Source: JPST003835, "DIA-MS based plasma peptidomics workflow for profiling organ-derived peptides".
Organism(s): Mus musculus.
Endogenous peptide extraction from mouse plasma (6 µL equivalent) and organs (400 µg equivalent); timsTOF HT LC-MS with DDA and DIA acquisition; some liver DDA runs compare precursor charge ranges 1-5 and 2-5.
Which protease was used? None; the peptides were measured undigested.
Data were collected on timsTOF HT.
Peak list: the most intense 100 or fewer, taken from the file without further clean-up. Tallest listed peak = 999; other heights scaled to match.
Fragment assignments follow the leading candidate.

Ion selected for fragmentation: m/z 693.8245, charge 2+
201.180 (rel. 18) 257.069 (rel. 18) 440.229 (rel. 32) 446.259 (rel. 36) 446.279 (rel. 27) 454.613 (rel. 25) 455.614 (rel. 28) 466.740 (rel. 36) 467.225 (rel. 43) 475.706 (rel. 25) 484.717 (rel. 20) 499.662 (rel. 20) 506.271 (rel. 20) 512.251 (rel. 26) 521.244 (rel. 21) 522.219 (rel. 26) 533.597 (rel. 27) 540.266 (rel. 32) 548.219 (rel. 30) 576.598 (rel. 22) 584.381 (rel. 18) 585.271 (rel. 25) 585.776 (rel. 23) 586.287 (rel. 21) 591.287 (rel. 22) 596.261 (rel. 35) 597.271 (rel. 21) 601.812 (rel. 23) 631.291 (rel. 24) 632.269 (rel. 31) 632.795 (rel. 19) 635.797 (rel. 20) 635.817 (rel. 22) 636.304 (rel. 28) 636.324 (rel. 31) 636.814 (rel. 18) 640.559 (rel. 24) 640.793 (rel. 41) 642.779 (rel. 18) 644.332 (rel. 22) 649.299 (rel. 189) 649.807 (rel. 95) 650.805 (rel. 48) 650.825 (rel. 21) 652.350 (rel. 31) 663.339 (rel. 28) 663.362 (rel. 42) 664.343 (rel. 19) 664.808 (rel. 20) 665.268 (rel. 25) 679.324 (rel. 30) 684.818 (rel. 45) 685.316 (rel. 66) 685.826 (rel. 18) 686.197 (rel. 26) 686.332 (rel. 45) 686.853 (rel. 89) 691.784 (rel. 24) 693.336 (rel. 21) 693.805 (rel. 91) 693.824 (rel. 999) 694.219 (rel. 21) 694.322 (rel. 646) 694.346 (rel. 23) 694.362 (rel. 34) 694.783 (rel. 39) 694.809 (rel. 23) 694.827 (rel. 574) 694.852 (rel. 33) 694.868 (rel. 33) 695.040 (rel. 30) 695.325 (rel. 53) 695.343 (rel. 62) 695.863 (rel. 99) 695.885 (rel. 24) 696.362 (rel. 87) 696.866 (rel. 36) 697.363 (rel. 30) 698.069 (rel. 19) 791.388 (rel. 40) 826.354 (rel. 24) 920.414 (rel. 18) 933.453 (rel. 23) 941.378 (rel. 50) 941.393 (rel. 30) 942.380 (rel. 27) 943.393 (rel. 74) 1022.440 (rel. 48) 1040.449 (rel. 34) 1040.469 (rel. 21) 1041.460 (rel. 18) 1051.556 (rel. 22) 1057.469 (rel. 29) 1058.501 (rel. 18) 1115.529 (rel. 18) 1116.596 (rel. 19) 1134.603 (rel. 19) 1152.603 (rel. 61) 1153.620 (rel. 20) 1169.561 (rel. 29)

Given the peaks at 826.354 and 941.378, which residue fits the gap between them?
Taking the difference yields 115.024, in agreement with aspartate (D), residue mass 115.027.

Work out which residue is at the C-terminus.
A = alanine.

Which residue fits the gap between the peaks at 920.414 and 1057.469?
The residue mass of histidine (H) is 137.059, which matches the gap of 137.055.

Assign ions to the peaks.
446.259	y4
791.388	y7 +TED
920.414	y8 +E
1057.469	y9 +H
636.304	y11^2 +TL
467.225	b4
596.261	b5 +E
826.354	b7 +TE
941.378	b8 +D
1040.449	b9 +V
649.299	b11^2 +KE
1022.440	b9-H2O
640.793	b11-NH3^2
684.818	p-H2O^2
685.316	p-NH3^2
693.824	p^2
649.807	b11^2 13C
694.322	p^2 13C
942.380	b8 13C
1041.460	b9 13C

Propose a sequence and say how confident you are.
- DTLHETEDVKEA: 0.99

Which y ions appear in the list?
y4, y7, y8, y9 and y11.

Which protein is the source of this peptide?
Cytochrome b-c1 complex subunit 7 (Uqcrb, Q9D855), residues 36 to 47.

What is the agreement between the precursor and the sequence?
The calculated m/z is 693.8228, so the error is +2.4 ppm.

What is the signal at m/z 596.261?
Peak m/z 596.261 -> b5: the first 5 residues (DTLHE), charge 1+.